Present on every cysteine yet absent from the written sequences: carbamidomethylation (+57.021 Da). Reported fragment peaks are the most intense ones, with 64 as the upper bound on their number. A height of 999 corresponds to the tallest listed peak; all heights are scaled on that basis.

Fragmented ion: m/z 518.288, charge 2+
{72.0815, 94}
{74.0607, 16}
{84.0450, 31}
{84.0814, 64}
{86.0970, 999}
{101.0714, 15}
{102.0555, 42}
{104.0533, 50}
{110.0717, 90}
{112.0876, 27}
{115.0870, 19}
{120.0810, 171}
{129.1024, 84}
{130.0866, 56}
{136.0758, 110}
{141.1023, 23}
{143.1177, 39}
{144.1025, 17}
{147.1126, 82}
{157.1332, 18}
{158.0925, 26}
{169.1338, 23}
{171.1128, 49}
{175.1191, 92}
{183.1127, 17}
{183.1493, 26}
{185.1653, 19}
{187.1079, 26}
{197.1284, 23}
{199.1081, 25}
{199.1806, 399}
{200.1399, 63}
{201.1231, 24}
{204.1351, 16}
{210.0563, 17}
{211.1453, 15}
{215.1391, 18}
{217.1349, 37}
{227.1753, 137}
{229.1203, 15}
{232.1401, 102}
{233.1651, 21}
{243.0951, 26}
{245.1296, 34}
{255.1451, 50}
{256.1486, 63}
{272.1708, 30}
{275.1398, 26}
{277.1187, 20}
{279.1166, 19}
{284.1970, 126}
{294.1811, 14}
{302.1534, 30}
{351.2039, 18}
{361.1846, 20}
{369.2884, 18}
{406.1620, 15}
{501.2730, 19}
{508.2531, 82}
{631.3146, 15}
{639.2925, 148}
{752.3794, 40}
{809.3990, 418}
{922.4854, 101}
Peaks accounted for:
84.05 imm. E-H2O
86.10 imm. L/I
102.06 imm. E
104.05 imm. M
112.09 imm. R-NH3
120.08 imm. F
143.12 internal LG-CO
158.09 y_1-NH3
171.11 internal LG
175.12 y_1
199.18 a_2
227.18 b_2
232.14 y_2
277.12 internal FE
279.12 internal MF
284.20 b_3
302.15 internal GLM
361.18 y_3
508.25 y_4
639.29 y_5
752.38 y_6
809.40 y_7
922.49 y_8
Proposed sequence: ILGLMFEGR
Certainty: near certain, 99%
Modifications: none | Calculated mass: 1034.5583 Da | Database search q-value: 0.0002 | Protein: Trans-Golgi network integral membrane protein 2 (tgn-38, G5EFW0) | Protein's organism: Caenorhabditis elegans | Order taken from the database: none

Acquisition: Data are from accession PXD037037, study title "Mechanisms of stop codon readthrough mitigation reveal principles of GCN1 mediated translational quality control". Species listed for the study: Caenorhabditis elegans and Homo sapiens. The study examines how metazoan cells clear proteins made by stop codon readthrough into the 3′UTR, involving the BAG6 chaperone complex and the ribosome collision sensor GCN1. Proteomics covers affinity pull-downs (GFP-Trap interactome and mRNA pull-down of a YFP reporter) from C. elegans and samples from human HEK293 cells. Enzymatic digestion was performed using trypsin. Acquisition: HCD on Q Exactive HF.